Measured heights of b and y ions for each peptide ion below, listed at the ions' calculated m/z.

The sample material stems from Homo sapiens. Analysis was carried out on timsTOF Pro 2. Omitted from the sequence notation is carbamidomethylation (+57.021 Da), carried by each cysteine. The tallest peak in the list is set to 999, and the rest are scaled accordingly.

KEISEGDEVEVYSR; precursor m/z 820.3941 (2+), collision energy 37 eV
1) 371.23	448 = b_3
2) 425.21	517 = y_3
3) 524.28	999 = y_4
4) 587.30	190 = b_5
5) 759.35	844 = b_7
6) 1053.48	431 = y_9
7) 1116.51	190 = b_10
8) 1182.53	620 = y_10
9) 1269.56	482 = y_11
10) 1382.64	655 = y_12
11) 1511.69	172 = y_13

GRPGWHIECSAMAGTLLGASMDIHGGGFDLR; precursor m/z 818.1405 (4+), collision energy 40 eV
1) 288.20	457 = y_2
2) 332.67	423 = y_6^2
3) 346.17	483 = b_6^2
4) 368.20	324 = b_4
5) 402.72	999 = b_7^2
6) 403.23	549 = y_3
7) 429.71	443 = y_8^2
8) 467.24	165 = b_8^2
9) 486.26	344 = y_9^2
10) 543.77	900 = y_10^2
11) 547.25	344 = b_9^2
12) 550.30	318 = y_4
13) 554.28	232 = b_5
14) 590.77	298 = b_10^2
15) 607.32	132 = y_5
16) 609.29	73 = y_11^2
17) 626.29	668 = b_11^2
18) 652.81	437 = y_12^2
19) 664.34	331 = y_6
20) 688.32	278 = y_13^2
21) 691.34	66 = b_6
22) 691.81	357 = b_12^2
23) 716.84	298 = y_14^2
24) 721.36	509 = y_7
25) 727.33	556 = b_13^2
26) 755.84	542 = b_14^2
27) 773.38	417 = y_15^2
28) 804.43	79 = b_7
29) 806.36	357 = b_15^2
30) 858.42	185 = y_8
31) 862.90	562 = b_16^2
32) 908.95	331 = y_18^2
33) 933.47	139 = b_8
34) 944.47	278 = y_19^2
35) 971.51	66 = y_9
36) 1089.03	384 = y_22^2
37) 1169.04	66 = y_23^2
38) 1180.53	66 = b_10
39) 1217.57	238 = y_11
40) 1233.56	298 = y_24^2
41) 1251.57	284 = b_11
42) 1290.11	152 = y_25^2
43) 1304.61	324 = y_12
44) 1375.64	179 = y_13
45) 1382.61	165 = b_12
46) 1432.66	470 = y_14
47) 1453.65	146 = b_13
48) 1545.75	159 = y_15

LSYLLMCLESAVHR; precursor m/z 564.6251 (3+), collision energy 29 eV
1) 312.18	166 = y_2
2) 364.19	173 = b_3
3) 411.25	142 = y_3
4) 477.27	345 = b_4
5) 482.28	327 = y_4
6) 551.76	259 = y_9^2
7) 569.32	413 = y_5
8) 590.35	142 = b_5
9) 608.30	62 = y_10^2
10) 664.84	160 = y_11^2
11) 698.36	216 = y_6
12) 789.89	999 = y_13^2
13) 811.44	185 = y_7
14) 971.47	407 = y_8
15) 1102.51	481 = y_9
16) 1215.60	68 = y_10

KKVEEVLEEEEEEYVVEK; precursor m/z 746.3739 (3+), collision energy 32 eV
1) 276.16	460 = y_2
2) 375.22	327 = y_3
3) 413.76	999 = b_7^2
4) 474.29	310 = y_4
5) 478.28	840 = b_8^2
6) 512.75	106 = y_8^2
7) 542.80	521 = b_9^2
8) 577.27	115 = y_9^2
9) 607.32	327 = b_10^2
10) 614.35	389 = b_5
11) 637.36	504 = y_5
12) 671.84	477 = b_11^2
13) 713.42	787 = b_6
14) 736.36	274 = b_12^2
15) 766.40	221 = y_6
16) 800.88	336 = b_13^2
17) 826.50	106 = b_7
18) 882.41	513 = b_14^2
19) 895.44	336 = y_7
20) 931.95	566 = b_15^2
21) 955.55	310 = b_8
22) 1024.48	619 = y_8
23) 1084.59	256 = b_9
24) 1153.53	371 = y_9
25) 1213.63	212 = b_10
26) 1282.57	477 = y_10
27) 1411.61	88 = y_11

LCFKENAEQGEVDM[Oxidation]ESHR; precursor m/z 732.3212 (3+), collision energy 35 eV
1) 274.12	337 = b_2
2) 312.18	361 = y_2
3) 338.15	770 = y_5^2
4) 395.66	433 = y_6^2
5) 399.21	686 = y_3
6) 445.20	313 = y_7^2
7) 496.73	795 = b_8^2
8) 509.72	132 = y_8^2
9) 528.25	999 = y_4
10) 538.23	457 = y_9^2
11) 560.76	999 = b_9^2
12) 589.27	855 = b_10^2
13) 602.26	457 = y_10^2
14) 653.79	578 = b_11^2
15) 666.78	144 = y_11^2
16) 675.29	241 = y_5
17) 678.33	698 = b_5
18) 703.32	120 = b_12^2
19) 790.31	481 = y_6
20) 792.37	470 = b_6
21) 887.89	457 = y_15^2
22) 889.38	445 = y_7
23) 961.42	590 = y_16^2
24) 992.45	132 = b_8
25) 1018.43	349 = y_8
26) 1041.44	313 = y_17^2
27) 1075.45	397 = y_9
28) 1120.51	734 = b_9
29) 1203.51	301 = y_10
30) 1306.57	361 = b_11
31) 1405.64	301 = b_12

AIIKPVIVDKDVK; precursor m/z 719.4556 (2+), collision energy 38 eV
1) 298.21	449 = b_3
2) 489.30	999 = y_4
3) 604.33	314 = y_5
4) 622.43	517 = b_6
5) 703.40	146 = y_6
6) 735.51	112 = b_7
7) 816.48	225 = y_7
8) 1012.60	123 = y_9
9) 1140.70	258 = y_10

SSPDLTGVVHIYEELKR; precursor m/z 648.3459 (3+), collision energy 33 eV
1) 416.30	264 = y_3
2) 475.77	94 = y_7^2
3) 497.25	207 = b_10^2
4) 544.30	698 = y_8^2
5) 545.34	207 = y_4
6) 593.83	217 = y_9^2
7) 643.37	443 = y_10^2
8) 671.88	132 = y_11^2
9) 674.38	500 = y_5
10) 699.85	424 = b_13^2
11) 722.40	104 = y_12^2
12) 778.94	236 = y_13^2
13) 836.46	471 = y_14^2
14) 837.45	396 = y_6
15) 884.96	999 = b_16^2
16) 884.98	500 = y_15^2
17) 928.50	122 = y_16^2
18) 950.53	122 = y_7
19) 1087.59	434 = y_8
20) 1186.66	94 = y_9
21) 1342.75	481 = y_11
22) 1443.80	198 = y_12

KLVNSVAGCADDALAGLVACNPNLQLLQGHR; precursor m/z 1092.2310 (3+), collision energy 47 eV
1) 341.25	541 = b_3
2) 369.20	999 = y_3
3) 497.26	233 = y_4
4) 500.77	458 = b_10^2
5) 542.33	439 = b_5
6) 588.34	850 = y_10^2
7) 610.34	103 = y_5
8) 641.40	93 = b_6
9) 651.31	103 = b_13^2
10) 707.85	486 = b_14^2
11) 712.44	93 = b_7
12) 723.43	392 = y_6
13) 725.37	532 = y_12^2
14) 760.89	224 = y_13^2
15) 810.43	233 = y_14^2
16) 828.42	243 = b_17^2
17) 993.49	196 = b_20^2
18) 1078.61	205 = y_9
19) 1175.66	401 = y_10
20) 1253.62	93 = y_23^2
21) 1276.63	252 = b_25^2
22) 1282.13	233 = y_24^2
23) 1289.71	121 = y_11
24) 1301.62	112 = b_13
25) 1317.65	616 = y_25^2
26) 1449.74	93 = y_12
27) 1520.78	252 = y_13

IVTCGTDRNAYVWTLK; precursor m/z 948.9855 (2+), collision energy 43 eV
1) 260.20	185 = y_2
2) 314.21	879 = b_3
3) 361.24	999 = y_3
4) 531.26	271 = b_5
5) 547.32	478 = y_4
6) 646.39	119 = y_5
7) 747.33	293 = b_7
8) 880.49	652 = y_7
9) 1088.52	119 = b_10
10) 1150.64	217 = y_9
11) 1251.58	337 = b_11
12) 1350.65	271 = b_12
13) 1536.73	445 = b_13
14) 1637.77	369 = b_14
15) 1684.81	608 = y_14

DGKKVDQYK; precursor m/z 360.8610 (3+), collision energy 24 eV
1) 438.23	947 = y_3
2) 454.76	999 = y_7^2
3) 528.31	551 = b_5
4) 553.26	172 = y_4
5) 652.33	431 = y_5
6) 780.43	413 = y_6

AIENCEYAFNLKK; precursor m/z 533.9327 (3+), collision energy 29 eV
1) 643.81	224 = y_10^2
2) 649.40	591 = y_5
3) 708.33	693 = y_11^2
4) 720.44	224 = y_6
5) 883.50	999 = y_7
6) 1012.55	714 = y_8
7) 1172.58	224 = y_9

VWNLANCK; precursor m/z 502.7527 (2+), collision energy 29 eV
1) 286.15	331 = b_2
2) 307.14	556 = y_2
3) 400.20	187 = b_3
4) 421.19	999 = y_3
5) 492.22	646 = y_4
6) 605.31	876 = y_5
7) 719.35	807 = y_6
8) 905.43	230 = y_7